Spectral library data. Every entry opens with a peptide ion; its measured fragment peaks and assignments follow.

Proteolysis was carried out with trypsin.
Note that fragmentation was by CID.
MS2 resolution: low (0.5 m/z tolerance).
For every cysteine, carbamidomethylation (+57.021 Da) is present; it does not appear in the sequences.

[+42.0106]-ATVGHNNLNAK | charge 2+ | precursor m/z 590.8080
296.05 9 b3-H2O
314.10 7
332.01 6 y3
405.90 22
434.20 23 y8++
435.14 7
444.91 6 y4
453.82 6
460.11 8
469.25 5
482.60 6
483.58 17 y9++
484.23 11
508.14 11 b5
517.69 5
518.89 5
527.28 6
528.15 7
528.96 11
533.91 18
534.75 20
537.14 10
538.76 6
541.17 5 y5-H2O
542.13 8 y5-NH3
543.98 5
545.87 8
548.87 5
550.10 11
551.76 7
553.74 8
555.04 23
558.17 19
559.16 21 y5
560.13 14
561.04 8
562.34 6
564.17 11
565.15 11
566.09 6
567.66 13
568.77 9
570.08 21
572.22 24
573.13 43
574.04 15
574.81 6
579.27 7
580.77 20
581.72 100 prec-H2O++
582.65 64
673.16 18 y6
674.17 6 y6 isotope
734.20 5
810.19 16 y7
811.23 9 y7 isotope
849.16 9 b8
850.20 8
867.15 31 y8
868.18 19 y8 isotope
869.11 5
963.10 5 b9
1034.29 5 b10
1035.17 8
Match probability: 99%

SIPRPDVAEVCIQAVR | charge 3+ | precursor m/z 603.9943
290.02 22
345.12 26 y3
381.26 43
403.06 48
404.14 15
418.02 13
473.01 17
474.06 13
502.12 30
503.11 19
516.82 34
519.00 17
524.35 16
525.33 86
526.14 36
532.84 42 b10++
537.14 30
537.76 13
563.29 16
565.22 17
573.01 28 y10++
574.26 13
580.45 12
582.06 18
584.34 19
586.25 51 y5
587.16 29
589.36 14
590.13 19
592.43 23
593.26 16
594.43 86
595.28 100
596.15 28
633.46 13
659.64 12
660.56 13
669.37 27 b12++
686.19 12
687.13 29
688.08 35
733.17 33 b13++
734.00 18
746.17 26
747.14 18
749.65 19
761.22 25
768.73 27
769.63 21
776.42 27
785.99 15
788.16 40
789.14 35
800.36 43
803.10 15
804.20 12
805.15 33
805.89 51 y14++
806.89 15
818.54 52 b15++
917.17 14
935.29 13
936.24 15
1051.18 14
Match probability: 98%

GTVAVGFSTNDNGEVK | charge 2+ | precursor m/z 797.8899
329.02 3 b4
382.91 3
410.16 5 b5-H2O
428.00 4 b5
482.65 3
500.10 11
534.10 4
564.20 4
596.21 3
614.10 10 b7-H2O
615.08 4 b7-H2O isotope
632.14 6 b7
633.22 10
648.76 4
661.12 4 y6
666.42 3
669.25 3
681.06 3
683.12 5
700.96 3
705.92 6
716.89 4
718.06 4
718.94 7
724.11 5
735.28 3
736.33 3
739.79 3
744.66 6
748.66 4
750.01 11
751.56 3
754.28 4
757.74 10
758.83 10
762.48 4
766.59 100
767.28 90
768.68 3
770.91 6
772.01 5
774.95 5
775.91 8
778.92 4
780.03 17
780.84 17
781.57 12
782.55 3
787.44 5
788.98 20 prec-H2O++
790.39 6
820.36 6 b9
832.45 5
876.00 4
878.09 3
963.08 9 y9
963.93 6 y9 isotope
1033.09 14
1034.19 8
1110.07 4
1110.99 4
1167.24 12 y11
1168.18 10 y11 isotope
1169.15 5
Match probability: 99%

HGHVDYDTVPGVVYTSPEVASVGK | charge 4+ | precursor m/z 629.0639
390.08 5 y4
393.73 10 y8++
437.35 8
459.50 13 b13+++
460.29 6
463.06 5
469.21 7
487.80 5
503.72 12
512.79 25 b9++
513.75 26
538.43 4
541.94 7
547.62 32 b15+++
561.36 5
564.44 4
567.92 5
569.14 11 y11++
570.72 100 b16-H2O+++
571.75 6
572.93 6
576.33 7
587.65 9
588.91 5
589.86 11 b11++
590.68 6
593.61 6
594.46 7
598.35 5
603.03 7
606.82 6
607.89 5
610.10 7
611.20 6
612.07 5
613.14 11
614.07 7
617.27 5
618.25 7
620.09 48
621.13 16
639.30 10 b12++
669.10 5
686.09 6
688.53 16 b13++ or y14-NH3++
689.31 17 y7
708.36 7
736.38 14 y15-H2O++
737.18 5
764.45 5
765.11 4
770.27 7 b14++
771.07 4
786.23 32 y8
787.22 11 y8 isotope
788.08 5
816.14 7
820.62 4
821.23 6
864.54 6
873.16 10 y9
874.21 9
974.20 4
1137.19 5
Match probability: 99%